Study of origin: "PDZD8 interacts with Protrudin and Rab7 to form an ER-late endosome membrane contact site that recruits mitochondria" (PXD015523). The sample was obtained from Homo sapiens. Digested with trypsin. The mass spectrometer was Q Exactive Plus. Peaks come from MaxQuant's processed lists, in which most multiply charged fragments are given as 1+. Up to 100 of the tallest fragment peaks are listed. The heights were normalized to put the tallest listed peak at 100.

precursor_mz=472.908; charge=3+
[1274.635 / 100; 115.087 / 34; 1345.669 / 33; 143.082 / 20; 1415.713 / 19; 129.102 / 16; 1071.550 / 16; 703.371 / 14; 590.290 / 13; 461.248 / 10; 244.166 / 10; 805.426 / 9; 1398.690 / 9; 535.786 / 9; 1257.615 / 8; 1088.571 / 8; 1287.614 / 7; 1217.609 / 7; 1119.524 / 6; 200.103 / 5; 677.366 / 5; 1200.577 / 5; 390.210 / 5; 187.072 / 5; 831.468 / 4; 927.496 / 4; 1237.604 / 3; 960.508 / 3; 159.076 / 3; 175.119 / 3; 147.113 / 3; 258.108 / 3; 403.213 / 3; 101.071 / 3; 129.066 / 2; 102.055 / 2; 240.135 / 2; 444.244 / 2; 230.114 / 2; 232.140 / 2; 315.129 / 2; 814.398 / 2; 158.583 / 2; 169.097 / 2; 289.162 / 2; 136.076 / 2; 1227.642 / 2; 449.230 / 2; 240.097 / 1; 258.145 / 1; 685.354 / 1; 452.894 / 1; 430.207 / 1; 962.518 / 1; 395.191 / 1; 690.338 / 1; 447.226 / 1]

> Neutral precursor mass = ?
Using (m/z − 1.00728) × 3, the mass is 1415.702 Da.

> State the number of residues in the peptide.
Residues: 13.

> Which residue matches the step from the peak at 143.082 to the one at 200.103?
Subtraction gives 57.021, which matches the residue mass of glycine (G) (57.021).

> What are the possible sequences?
AAGEQEKLEATNR - confident, 99%

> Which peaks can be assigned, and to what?
y1 (175.119) | y2 (289.162) | y3 (390.210) | y4 (461.248) | y5 (590.290) | y6 (703.371) | y7 (831.468) | y8 (960.508) | y9 (1088.571) | y10 (1217.609) | y11 (1274.635) | y12 (1345.669) | y12^3 (449.230) | b2 (143.082) | b3 (200.103) | y9-NH3 (1071.550) | y9-H2O^2 (535.786) | y10-NH3 (1200.577) | y11-NH3 (1257.615) | a2 (115.087) | internal-AG (129.066) | internal-GE-CO (159.076) | internal-GE (187.072) | internal-EQ-CO (230.114) | internal-EQ-H2O (240.097) | internal-EK-H2O (240.135) | internal-EQ (258.108) | internal-EK (258.145) | internal-GEQ (315.129) | imm(Q) (101.071) | imm(E) (102.055)